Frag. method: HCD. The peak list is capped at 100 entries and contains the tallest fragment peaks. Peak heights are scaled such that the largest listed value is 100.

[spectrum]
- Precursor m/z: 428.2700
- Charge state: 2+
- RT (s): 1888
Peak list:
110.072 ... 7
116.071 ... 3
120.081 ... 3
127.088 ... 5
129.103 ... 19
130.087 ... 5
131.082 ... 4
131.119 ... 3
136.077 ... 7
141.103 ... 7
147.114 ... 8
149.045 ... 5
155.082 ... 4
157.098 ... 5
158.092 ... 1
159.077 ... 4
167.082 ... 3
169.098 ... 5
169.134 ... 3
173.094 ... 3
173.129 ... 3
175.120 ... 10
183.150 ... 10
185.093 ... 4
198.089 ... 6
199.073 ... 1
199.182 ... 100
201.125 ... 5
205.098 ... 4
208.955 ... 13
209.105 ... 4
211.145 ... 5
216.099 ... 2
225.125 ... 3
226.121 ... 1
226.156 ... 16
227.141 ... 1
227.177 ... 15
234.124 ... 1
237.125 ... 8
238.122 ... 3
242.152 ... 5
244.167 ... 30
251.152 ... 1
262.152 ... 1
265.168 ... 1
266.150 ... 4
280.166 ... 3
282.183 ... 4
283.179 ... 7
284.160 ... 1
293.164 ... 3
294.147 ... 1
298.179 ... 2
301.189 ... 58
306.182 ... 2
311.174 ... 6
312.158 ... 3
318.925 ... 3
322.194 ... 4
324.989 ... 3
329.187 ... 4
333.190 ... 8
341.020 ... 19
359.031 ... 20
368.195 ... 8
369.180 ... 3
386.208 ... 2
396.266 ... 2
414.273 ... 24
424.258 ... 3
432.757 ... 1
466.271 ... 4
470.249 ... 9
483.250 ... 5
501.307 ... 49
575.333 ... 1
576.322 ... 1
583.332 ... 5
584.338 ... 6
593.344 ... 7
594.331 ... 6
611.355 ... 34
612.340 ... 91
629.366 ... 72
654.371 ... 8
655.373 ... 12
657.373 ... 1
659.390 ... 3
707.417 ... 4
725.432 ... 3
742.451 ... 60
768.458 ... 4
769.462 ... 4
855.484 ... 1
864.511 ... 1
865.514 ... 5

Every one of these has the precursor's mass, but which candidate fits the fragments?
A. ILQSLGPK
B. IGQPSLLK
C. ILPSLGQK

ILQSLGPK, choice A. b and y ion matches: 8 for A, 3 for B and 4 for C.

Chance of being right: 99%
Annotated peaks:
m/z 199.182: a2+
m/z 612.340: y6-NH3+
m/z 629.366: y6+
m/z 742.451: y7+
m/z 301.189: y3+
m/z 501.307: y5+
m/z 611.355: y6-H2O+
m/z 244.167: y2+
m/z 414.273: y4+
m/z 129.103: y1-H2O+
m/z 226.156: y2-H2O+
m/z 227.177: b2+
m/z 147.114: y1+
m/z 283.179: y3-H2O+
m/z 198.089: internal-QS-H2O
m/z 242.152: y5-H2O++
m/z 130.087: y1-NH3+
m/z 201.125: internal-SL
m/z 127.088: internal-GP-CO
m/z 155.082: internal-GP
m/z 424.258: b4-H2O+
m/z 173.129: internal-SL-CO
m/z 216.099: internal-QS
m/z 396.266: y4-H2O+
m/z 306.182: y6-H2O++
m/z 386.208: internal-QSLG
m/z 227.141: y2-NH3+
m/z 284.160: y3-NH3+